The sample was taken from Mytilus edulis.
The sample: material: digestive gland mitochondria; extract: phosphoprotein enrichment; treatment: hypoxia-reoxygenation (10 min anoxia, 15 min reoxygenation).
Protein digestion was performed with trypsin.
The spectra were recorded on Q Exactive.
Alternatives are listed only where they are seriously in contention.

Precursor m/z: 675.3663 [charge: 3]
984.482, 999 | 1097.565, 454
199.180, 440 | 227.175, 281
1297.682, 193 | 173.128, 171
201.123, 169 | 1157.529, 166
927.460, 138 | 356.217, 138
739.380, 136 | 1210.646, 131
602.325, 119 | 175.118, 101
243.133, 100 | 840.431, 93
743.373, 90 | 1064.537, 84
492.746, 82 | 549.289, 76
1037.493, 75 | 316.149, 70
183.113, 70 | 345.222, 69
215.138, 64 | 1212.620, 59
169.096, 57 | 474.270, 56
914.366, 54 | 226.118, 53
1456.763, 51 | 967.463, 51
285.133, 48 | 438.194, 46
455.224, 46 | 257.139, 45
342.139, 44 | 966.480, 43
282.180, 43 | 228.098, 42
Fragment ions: 175.118 -> y1+, 345.222 -> y3+, 474.270 -> y4+, 602.325 -> y5+, 739.380 -> y6+, 840.431 -> y7+, 927.460 -> y8+, 984.482 -> y9+, 492.746 -> y9++, 1097.565 -> y10+, 549.289 -> y10++, 1210.646 -> y11+, 1297.682 -> y12+, 227.175 -> b2+, 356.217 -> b3+, 455.224 -> y8-H2O++, 966.480 -> y9-H2O+, 967.463 -> y9-NH3+, 199.180 -> a2+, 173.128 -> int. SL-CO, 183.113 -> int. SL-H2O, 201.123 -> int. SL, 215.138 -> int. LE-CO, 243.133 -> int. LE
Suggested sequence: ILEVNGTSLIGSTHQEAVR
Posterior probability: 0.99
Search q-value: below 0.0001; Protein match: SCRIB (MEDL_5101, A0A8S3Q6B9); Observed mass: 2023.077 Da; Order not fixed by the main ion series: V4-T7, A17-V18